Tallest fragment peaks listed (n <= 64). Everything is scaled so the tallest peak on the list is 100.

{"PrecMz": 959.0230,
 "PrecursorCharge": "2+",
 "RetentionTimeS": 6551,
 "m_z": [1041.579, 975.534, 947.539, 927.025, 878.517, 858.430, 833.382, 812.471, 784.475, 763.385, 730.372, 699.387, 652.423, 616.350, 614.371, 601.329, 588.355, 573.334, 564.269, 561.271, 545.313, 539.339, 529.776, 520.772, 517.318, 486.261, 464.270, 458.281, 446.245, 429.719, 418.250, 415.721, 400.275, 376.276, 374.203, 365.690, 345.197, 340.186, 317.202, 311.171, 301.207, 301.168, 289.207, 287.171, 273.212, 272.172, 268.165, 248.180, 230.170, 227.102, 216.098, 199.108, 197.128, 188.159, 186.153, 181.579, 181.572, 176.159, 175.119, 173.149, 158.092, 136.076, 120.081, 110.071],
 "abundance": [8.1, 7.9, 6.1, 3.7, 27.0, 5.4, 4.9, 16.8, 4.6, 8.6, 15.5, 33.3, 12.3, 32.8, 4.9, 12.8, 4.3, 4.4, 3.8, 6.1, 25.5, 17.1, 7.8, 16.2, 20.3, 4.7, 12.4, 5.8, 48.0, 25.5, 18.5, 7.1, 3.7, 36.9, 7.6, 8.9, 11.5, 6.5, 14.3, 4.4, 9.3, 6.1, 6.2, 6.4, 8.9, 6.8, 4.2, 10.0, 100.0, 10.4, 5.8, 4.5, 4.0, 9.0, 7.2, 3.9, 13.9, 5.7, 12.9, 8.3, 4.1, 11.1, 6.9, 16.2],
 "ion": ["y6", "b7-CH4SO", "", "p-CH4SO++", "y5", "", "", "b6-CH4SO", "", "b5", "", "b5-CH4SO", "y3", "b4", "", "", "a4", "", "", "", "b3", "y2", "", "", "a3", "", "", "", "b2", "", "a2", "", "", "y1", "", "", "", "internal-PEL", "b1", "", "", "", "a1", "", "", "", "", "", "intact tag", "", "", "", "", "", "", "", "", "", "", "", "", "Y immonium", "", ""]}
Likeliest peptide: [TMT6plex]-SEVAM[Oxidation]LYPELYK[TMT6plex]
Conf.: 99%
Modifications: a TMT 6/10/11-plex tag on the N-terminus, oxidation on M5 and a TMT 6/10/11-plex tag on K12
Chemical formula: C83[13C]8H143N15[15N]2O25S
Calculated mass: 1916.0371 Da
Precursor mass error: -2.9 ppm
Intensity explained: 57%
Measured neutral mass: 1916.031 Da
Residues whose order the peaks leave open: P8-E9

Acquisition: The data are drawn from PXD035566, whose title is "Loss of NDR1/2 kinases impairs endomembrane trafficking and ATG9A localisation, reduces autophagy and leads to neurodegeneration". The sample is from Mus musculus. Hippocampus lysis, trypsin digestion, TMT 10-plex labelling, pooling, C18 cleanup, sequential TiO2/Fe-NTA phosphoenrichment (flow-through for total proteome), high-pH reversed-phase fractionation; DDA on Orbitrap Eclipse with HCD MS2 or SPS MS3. The sample: strain: C57BL/6J background; material: hippocampus; time: postnatal day 20; extract: total proteome (phospho-enrichment flow-through), high-pH reversed-phase fraction; tmt mix: 5 control and 5 Ndr1/2 double knockout hippocampi; fraction: high-pH fraction 4. Enzyme used for proteolysis: trypsin. Recorded with HCD fragmentation (instrument: Orbitrap Eclipse).